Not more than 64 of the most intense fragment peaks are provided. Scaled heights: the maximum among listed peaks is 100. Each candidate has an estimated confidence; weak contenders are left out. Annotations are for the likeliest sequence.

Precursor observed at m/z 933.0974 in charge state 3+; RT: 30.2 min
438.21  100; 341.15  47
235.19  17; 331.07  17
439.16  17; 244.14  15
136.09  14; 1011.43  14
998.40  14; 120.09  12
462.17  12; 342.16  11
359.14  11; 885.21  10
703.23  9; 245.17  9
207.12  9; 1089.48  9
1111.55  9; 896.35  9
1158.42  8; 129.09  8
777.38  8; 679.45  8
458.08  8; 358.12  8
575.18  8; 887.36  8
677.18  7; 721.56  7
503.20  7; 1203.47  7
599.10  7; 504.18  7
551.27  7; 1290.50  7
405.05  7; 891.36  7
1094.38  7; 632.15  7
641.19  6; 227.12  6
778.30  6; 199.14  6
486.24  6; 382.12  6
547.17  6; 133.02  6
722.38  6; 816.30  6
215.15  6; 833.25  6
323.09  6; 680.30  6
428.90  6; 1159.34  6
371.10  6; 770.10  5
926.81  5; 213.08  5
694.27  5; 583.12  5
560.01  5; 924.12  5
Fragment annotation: y2 +PK = 244.14, y3 +P = 341.15, y4 +P = 438.21, y5 +L = 551.27, y8 +TDE = 896.35, y9 +D = 1011.43, y10 +M[+15.9949] = 1158.42, b3 +YAF = 382.12, b6 +STA = 641.19, b8 +ED = 885.21, b9 +L = 998.40, b10 +I = 1111.55, y1-H2O = 129.09, y2-NH3 = 227.12, y3-H2O = 323.09, y7-H2O = 777.38, y16-H2O²⁺ = 891.36, a2 = 207.12, b2 or b4²⁺ = 235.19, imm F = 120.09, imm Y = 136.09, y4 13C = 439.16, y10 13C = 1159.34
Proposed peptide: YAFSTAEDLIVDENAM[+15.9949]DTDELPPPK, 99%
PTMs: oxidation on M16
Elemental formula: C122H185N27O46S
Calculated mass: 2796.2688 Da
Error: +0.6 ppm
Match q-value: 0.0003
From protein: Integrator complex subunit 7 (defl, Q9VT41)
Location: 466-490
Observed mass: 2796.270 Da
Residues the ladder does not order: Y1-F3, S4-A6, E7-D8, V11-A15, T18-E20, P24-K25

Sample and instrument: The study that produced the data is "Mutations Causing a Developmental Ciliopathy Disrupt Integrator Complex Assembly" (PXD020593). The study covers Drosophila melanogaster and Homo sapiens. Protein digestion was performed with trypsin. The mass spectrometer used for acquisition was Orbitrap Fusion. Fragment tolerance: 0.5 m/z.